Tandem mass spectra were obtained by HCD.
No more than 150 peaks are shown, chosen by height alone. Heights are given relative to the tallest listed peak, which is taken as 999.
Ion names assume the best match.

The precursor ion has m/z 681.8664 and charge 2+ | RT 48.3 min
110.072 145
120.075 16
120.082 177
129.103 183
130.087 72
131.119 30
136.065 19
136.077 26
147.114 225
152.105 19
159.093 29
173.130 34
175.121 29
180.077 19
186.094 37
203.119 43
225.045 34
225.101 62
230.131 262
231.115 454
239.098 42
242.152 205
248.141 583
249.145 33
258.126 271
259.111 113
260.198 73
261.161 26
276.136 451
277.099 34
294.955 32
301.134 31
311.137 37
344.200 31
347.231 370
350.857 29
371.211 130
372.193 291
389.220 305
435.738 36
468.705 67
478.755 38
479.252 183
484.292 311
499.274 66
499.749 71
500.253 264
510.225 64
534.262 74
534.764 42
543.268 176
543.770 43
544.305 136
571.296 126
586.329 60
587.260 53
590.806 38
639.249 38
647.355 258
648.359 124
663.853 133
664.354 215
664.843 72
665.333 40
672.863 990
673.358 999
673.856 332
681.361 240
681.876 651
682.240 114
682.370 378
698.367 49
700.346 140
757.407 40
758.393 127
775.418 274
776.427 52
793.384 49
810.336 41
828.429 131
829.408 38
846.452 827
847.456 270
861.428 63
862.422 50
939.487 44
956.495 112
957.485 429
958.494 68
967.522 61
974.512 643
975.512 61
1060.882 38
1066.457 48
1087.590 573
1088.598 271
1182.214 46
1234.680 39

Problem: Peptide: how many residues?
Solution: A total of 11 residues.

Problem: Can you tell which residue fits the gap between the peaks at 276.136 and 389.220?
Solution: The separation is 113.084, consistent with leucine or isoleucine (L/I) at residue mass 113.084.

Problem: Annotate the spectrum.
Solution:
* 110.072 = Imm-H
* 120.082 = Imm-F
* 129.103 = y1-H2O
* 130.087 = y1-NH3
* 136.077 = Imm-Y
* 147.114 = y1
* 225.101 = HS internal
* 242.152 = LQ internal
* 248.141 = a2
* 249.145 = a2 isotope
* 258.126 = b2-H2O
* 259.111 = b2-NH3
* 260.198 = y2
* 261.161 = FL internal
* 276.136 = b2
* 301.134 = YH internal
* 347.231 = y3
* 371.211 = b3-H2O
* 372.193 = b3-NH3
* 389.220 = b3
* 478.755 = y8-H2O 2+
* 479.252 = y8-NH3 2+
* 484.292 = y4
* 499.274 = b4-H2O
* 499.749 = b8-H2O 2+
* 500.253 = b4-NH3
* 543.268 = b9-H2O 2+
* 543.770 = b9-H2O 2+ isotope
* 544.305 = y9 2+
* 571.296 = b5-NH3
* 647.355 = y5
* 648.359 = y5 isotope
* 672.863 = precursor-H2O 2+
* 673.358 = precursor-NH3 2+
* 673.856 = precursor-NH3 2+ isotope
* 698.367 = b6-H2O
* 757.407 = y6-H2O
* 758.393 = y6-NH3
* 775.418 = y6
* 776.427 = y6 isotope
* 846.452 = y7
* 847.456 = y7 isotope
* 861.428 = b7-H2O
* 956.495 = y8-H2O
* 957.485 = y8-NH3
* 958.494 = y8-NH3 isotope
* 974.512 = y8
* 975.512 = y8 isotope
* 1087.590 = y9
* 1088.598 = y9 isotope
* 1234.680 = y10

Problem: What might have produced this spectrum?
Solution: QFLQAQYHSLK
How sure: 99%

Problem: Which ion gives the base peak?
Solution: m/z 673.358 is labelled precursor-NH3 2+, which refers to the whole peptide after loss of ammonia.